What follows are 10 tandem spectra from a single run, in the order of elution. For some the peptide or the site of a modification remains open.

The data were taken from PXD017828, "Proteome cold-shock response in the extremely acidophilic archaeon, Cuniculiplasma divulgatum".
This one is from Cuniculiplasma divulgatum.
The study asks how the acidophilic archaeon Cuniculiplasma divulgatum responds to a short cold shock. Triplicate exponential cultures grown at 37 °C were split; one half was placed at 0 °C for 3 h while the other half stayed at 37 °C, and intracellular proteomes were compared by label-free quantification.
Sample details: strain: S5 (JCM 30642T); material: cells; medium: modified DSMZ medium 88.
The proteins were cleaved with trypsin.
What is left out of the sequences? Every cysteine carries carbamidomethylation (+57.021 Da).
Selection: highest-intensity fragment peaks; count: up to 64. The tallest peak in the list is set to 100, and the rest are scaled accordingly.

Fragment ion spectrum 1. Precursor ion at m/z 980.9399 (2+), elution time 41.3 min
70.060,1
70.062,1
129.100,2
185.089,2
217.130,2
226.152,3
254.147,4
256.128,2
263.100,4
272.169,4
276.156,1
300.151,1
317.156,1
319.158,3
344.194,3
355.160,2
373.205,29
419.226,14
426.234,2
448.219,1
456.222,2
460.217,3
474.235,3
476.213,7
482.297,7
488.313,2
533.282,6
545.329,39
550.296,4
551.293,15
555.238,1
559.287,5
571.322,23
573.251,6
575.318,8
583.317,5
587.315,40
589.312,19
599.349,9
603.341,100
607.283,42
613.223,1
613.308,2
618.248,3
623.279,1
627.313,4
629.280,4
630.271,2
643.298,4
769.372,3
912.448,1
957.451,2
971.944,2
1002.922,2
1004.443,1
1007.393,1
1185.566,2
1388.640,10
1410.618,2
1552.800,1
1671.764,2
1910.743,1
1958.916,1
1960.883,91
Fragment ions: 1004.443 is y9; 1388.640 is y13; 573.251 is b5; 769.372 is b7 +PV; 957.451 is b9 +ST; 1185.566 is b11 +EV; 555.238 is b5-H2O; 971.944 is prec-H2O++; 1960.883 is prec
Assignment: QVESEPVSTEVNNQEGSQ (about even)
Observed mass: 1959.865 Da

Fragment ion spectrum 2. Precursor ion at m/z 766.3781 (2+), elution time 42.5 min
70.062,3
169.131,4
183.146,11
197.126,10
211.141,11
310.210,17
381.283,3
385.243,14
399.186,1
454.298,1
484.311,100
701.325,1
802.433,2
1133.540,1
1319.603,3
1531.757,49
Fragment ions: 802.433 is y7; 1133.540 is y10 +DES; 1319.603 is y12 +GE; 701.325 is y13-NH3++; 1531.757 is prec
Assignment: LVGEDESPETINTK (about even)
Observed mass: 1530.742 Da

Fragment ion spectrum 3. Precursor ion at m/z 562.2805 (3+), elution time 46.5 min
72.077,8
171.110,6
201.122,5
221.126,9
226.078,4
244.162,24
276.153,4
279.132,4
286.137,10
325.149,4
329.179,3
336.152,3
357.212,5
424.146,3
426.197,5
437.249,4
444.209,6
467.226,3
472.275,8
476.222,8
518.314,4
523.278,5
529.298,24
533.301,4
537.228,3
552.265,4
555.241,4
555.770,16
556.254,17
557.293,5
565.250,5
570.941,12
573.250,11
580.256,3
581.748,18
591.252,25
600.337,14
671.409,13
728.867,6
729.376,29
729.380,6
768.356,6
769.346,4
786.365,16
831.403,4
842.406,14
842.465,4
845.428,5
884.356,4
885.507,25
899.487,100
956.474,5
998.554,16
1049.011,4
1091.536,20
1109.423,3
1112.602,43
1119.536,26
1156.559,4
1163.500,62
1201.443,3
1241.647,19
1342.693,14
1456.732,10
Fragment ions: 276.153 is y2 +EK; 472.275 is y4 +PV; 529.298 is y5 +G; 600.337 is y6 +A; 729.376 is y7 +E; 842.465 is y8 +I; 899.487 is y9 +G; 998.554 is y10 +V; 1112.602 is y11 +N; 1241.647 is y12 +E; 1342.693 is y13 +T; 1456.732 is y14 +N; 728.867 is y14++; 444.209 is b4; 573.250 is b5 +E; 786.365 is b7 +NV; 956.474 is b9 +GI; 1156.559 is b11 +EA; 357.212 is y3-H2O; 325.149 is b3-H2O; 426.197 is b4-H2O; 555.241 is b5-H2O; 768.356 is b7-H2O; 769.346 is b7-NH3; 201.122 is a2
Assignment: EVNTENVGIEAGPVEK (almost certain)
Precursor mass error: -7.0 ppm
Cleavages seen: 12 of 15
Taxon: Cuniculiplasma divulgatum
Observed mass: 1683.820 Da

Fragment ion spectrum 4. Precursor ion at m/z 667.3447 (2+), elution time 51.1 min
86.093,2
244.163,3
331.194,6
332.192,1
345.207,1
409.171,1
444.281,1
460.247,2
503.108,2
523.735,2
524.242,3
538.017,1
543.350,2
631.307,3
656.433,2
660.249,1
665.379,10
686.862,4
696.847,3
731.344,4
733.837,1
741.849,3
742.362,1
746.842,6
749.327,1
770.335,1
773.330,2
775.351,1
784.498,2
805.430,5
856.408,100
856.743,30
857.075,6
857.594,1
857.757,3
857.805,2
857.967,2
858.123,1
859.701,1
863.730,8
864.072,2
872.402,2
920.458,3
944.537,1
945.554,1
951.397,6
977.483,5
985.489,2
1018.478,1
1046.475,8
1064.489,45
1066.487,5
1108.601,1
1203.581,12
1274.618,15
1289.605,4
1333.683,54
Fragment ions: 244.163 is y2 +PK; 331.194 is y3 +S; 444.281 is y4 +I; 543.350 is y5 +V; 656.433 is y6 +L; 784.498 is y7 +Q; 944.537 is y8 +C; 660.249 is b5-H2O; 773.330 is b6-H2O; 872.402 is b7-H2O; 985.489 is b8-H2O; 1333.683 is prec
Assignment: EPYCQLVISPK (highly likely)
Precursor mass error: +0.1 ppm
Cleavages seen: 7 of 10
Taxon: Cuniculiplasma divulgatum
Observed mass: 1332.675 Da

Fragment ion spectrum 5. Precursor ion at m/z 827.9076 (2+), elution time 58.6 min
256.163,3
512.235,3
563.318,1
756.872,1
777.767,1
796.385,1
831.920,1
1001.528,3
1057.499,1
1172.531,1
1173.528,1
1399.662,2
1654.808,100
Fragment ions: 512.235 is y4; 796.385 is y7 +ANV; 1057.499 is y9 +NF; 1172.531 is y10 +D; 1399.662 is y12 +LN; 756.872 is y13++ +L; 256.163 is b3 +AAL; 1654.808 is prec; 1173.528 is y10 13C
Assignment: AALLNDNFANVYDSK (highly likely)
Precursor mass error: +0.5 ppm
Cleavages seen: 6 of 14
Taxon: Cuniculiplasma divulgatum
Observed mass: 1653.801 Da

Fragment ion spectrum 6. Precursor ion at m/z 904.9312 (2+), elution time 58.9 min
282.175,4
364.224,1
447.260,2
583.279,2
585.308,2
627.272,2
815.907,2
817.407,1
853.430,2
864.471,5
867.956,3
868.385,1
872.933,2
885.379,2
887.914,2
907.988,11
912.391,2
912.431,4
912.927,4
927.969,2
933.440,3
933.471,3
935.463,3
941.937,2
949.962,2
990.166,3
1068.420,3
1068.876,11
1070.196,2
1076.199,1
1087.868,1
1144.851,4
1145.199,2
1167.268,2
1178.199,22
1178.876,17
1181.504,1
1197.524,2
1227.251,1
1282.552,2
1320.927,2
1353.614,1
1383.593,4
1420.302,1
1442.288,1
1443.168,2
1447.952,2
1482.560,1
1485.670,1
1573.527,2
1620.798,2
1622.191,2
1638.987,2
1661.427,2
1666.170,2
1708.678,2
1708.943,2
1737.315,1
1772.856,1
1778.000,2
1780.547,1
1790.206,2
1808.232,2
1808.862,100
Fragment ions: 1068.420 is y8; 1181.504 is y9 +I; 1282.552 is y10 +T; 1383.593 is y11 +T; 1808.862 is prec
Assignment: ALAGITTICLEEDSCR (highly likely)
Precursor mass error: +1.9 ppm
Cleavages seen: 4 of 15
Taxon: Cuniculiplasma divulgatum
Observed mass: 1807.848 Da

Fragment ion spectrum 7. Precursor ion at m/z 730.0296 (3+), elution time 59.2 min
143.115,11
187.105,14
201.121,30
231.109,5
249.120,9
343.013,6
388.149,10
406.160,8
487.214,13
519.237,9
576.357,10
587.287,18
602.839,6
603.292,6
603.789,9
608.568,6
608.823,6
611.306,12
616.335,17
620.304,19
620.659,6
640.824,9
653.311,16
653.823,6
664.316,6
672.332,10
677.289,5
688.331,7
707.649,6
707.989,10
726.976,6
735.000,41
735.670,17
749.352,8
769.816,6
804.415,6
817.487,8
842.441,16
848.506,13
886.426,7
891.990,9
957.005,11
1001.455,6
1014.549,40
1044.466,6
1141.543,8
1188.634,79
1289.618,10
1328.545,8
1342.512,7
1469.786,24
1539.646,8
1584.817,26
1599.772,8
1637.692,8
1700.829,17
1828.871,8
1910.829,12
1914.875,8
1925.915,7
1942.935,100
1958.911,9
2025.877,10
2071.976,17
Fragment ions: 804.415 is y7; 1014.549 is y9 +PL; 1469.786 is y13; 1584.817 is y14 +D; 842.441 is y15++ +V; 891.990 is y16++ +V; 406.160 is b3 +EFE; 388.149 is b3-H2O; 487.214 is b4-H2O; 249.120 is a2
Assignment: EFEVVDPEKTPLELEASQK (highly likely)
Precursor mass error: -12.7 ppm
Cleavages seen: 6 of 18
Taxon: Cuniculiplasma divulgatum
Observed mass: 2187.067 Da

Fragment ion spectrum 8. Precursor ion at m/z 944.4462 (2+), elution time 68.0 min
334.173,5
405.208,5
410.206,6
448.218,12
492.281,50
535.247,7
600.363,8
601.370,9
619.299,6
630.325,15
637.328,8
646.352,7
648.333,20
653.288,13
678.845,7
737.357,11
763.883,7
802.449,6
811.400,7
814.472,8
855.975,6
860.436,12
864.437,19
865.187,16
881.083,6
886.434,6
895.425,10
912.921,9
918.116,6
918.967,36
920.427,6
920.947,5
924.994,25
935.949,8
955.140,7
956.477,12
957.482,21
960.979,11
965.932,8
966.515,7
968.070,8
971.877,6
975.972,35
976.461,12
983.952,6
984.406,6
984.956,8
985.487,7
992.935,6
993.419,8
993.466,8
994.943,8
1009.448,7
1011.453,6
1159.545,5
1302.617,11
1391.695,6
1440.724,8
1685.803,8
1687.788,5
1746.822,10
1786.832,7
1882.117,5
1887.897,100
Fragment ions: 405.208 is y3 +TER; 646.352 is y5 +LQ; 802.449 is y7 +GV; 1391.695 is y12
Assignment: DAFYTMEDIGVLQTER (highly likely)
Precursor mass error: +3.1 ppm
Cleavages seen: 4 of 15
Taxon: Cuniculiplasma divulgatum
Observed mass: 1886.878 Da

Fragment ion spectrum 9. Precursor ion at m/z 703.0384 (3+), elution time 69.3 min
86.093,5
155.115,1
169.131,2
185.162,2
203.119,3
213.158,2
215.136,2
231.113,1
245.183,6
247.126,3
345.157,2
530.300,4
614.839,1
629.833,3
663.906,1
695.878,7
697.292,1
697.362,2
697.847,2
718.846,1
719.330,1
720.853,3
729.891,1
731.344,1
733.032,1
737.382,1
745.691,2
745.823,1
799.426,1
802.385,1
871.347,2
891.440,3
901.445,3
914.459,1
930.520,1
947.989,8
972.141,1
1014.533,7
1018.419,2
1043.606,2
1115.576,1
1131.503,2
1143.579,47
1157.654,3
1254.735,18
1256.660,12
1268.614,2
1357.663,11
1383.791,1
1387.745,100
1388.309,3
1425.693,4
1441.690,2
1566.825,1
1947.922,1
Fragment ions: 1268.614 is y11; 891.440 is y16++; 947.989 is y17++ +I; 213.158 is b2 +VI; 185.162 is a2; 697.362 is prec-NH3+++
Assignment: VIISEALIAEVEHQANQSR (about even)
Observed mass: 2106.093 Da

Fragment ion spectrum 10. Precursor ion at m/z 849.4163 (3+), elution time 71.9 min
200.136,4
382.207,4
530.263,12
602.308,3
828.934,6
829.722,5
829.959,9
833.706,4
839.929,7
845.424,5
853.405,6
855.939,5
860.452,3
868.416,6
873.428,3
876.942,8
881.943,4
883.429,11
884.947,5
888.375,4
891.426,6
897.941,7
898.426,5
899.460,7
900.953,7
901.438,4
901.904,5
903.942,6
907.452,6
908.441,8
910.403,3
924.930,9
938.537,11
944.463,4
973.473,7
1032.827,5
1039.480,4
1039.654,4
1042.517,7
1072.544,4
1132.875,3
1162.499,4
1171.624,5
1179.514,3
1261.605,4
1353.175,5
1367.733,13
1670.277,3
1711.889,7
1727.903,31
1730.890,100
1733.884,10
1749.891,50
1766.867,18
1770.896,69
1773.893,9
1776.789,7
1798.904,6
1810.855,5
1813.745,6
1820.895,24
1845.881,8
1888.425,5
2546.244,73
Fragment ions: 973.473 is y8; 1072.544 is y9 +V; 1171.624 is y10 +V; 1367.733 is y12 +PV; 1179.514 is b10; 1711.889 is y15-NH3; 2546.244 is prec
Assignment: GHMFSEELTFPVVVNDDINNIR (about even)
Observed mass: 2545.227 Da